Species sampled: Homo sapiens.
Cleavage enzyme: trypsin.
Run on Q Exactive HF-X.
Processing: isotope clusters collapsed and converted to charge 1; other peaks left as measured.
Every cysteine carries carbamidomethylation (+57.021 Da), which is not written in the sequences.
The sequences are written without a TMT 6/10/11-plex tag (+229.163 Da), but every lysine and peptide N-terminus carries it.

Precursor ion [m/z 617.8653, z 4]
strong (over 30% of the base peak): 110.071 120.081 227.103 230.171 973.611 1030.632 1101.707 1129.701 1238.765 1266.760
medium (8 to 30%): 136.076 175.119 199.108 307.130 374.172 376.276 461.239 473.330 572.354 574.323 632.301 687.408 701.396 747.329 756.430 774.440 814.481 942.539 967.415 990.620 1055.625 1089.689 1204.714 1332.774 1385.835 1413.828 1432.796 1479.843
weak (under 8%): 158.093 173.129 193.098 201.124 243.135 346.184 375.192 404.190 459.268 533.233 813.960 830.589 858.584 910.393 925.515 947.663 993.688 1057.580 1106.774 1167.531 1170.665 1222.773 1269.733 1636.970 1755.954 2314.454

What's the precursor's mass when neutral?
(m/z − 1.00728) × 4 = 2467.432 Da.

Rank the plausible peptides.
TGIKN(+0.98)GVHFLQLELINGR - confident

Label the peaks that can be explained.
  110.071 immonium H
  120.081 immonium F
  158.093 y1-17
  175.119 y1
  230.171 tag ion
  243.135 LE internal
  346.184 y3
  459.268 y4
  473.330 a3
  572.354 y5
  701.396 y6
  814.481 y7
  830.589 a4
  858.584 b4
  925.515 y8-17
  942.539 y8
  973.611 b5
  1030.632 b6
  1055.625 y9
  1101.707 a7
  1129.701 b7
  1238.765 a8
  1266.760 b8
  1385.835 a9
  1413.828 b9
  1636.970 b11-18

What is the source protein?
Guanine nucleotide-exchange factor SEC12 (PREB, Q9HCU5), residues 39 to 56.